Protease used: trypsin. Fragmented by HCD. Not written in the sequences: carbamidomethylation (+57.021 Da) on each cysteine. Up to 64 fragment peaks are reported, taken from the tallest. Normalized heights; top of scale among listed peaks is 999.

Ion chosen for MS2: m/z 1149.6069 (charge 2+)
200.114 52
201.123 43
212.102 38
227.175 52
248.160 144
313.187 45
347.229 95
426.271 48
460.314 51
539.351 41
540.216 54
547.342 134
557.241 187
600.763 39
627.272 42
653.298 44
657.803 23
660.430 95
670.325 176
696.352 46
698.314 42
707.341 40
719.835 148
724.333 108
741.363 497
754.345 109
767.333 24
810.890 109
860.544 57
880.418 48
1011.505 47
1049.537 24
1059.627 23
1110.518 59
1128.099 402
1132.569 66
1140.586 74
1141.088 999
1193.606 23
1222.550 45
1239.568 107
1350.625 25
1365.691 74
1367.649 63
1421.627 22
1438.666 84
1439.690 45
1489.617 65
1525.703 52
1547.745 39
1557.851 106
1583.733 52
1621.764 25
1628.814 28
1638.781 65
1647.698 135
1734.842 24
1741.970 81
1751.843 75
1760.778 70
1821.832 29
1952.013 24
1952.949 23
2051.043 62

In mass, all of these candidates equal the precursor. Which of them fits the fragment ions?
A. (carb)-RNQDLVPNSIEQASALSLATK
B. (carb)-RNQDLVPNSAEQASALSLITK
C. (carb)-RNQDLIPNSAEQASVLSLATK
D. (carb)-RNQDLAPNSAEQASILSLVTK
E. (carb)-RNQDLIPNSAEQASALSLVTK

Choice D, (carb)-RNQDLAPNSAEQASILSLVTK. Ion types: b and y; matched: 6 for A, 6 for B, 6 for C, 21 for D and 13 for E.

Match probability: 99%
Fragment ions:
* 248.160 = y2
* 347.229 = y3
* 460.314 = y4
* 547.342 = y5
* 660.430 = y6
* 860.544 = y8
* 1059.627 = y10
* 1557.851 = y15
* 1741.970 = y17
* 200.114 = b1
* 557.241 = b4
* 670.325 = b5
* 741.363 = b6
* 1110.518 = b10
* 1239.568 = b11
* 1438.666 = b13
* 719.835 = b13++
* 1525.703 = b14
* 1638.781 = b15
* 1751.843 = b16
* 2051.043 = b19
* 540.216 = b4-NH3
* 653.298 = b5-NH3
* 724.333 = b6-NH3
* 1222.550 = b11-NH3
* 1421.627 = b13-NH3
* 754.345 = b14-H2O++
* 1621.764 = b15-NH3
* 810.890 = b15-H2O++
* 1734.842 = b16-NH3
* 1140.586 = precursor-H2O++
* 1141.088 = precursor-NH3++
* 201.123 = int(SI)
* 212.102 = int(PN)
* 227.175 = int(IL)
* 627.272 = int(PNSAEQ)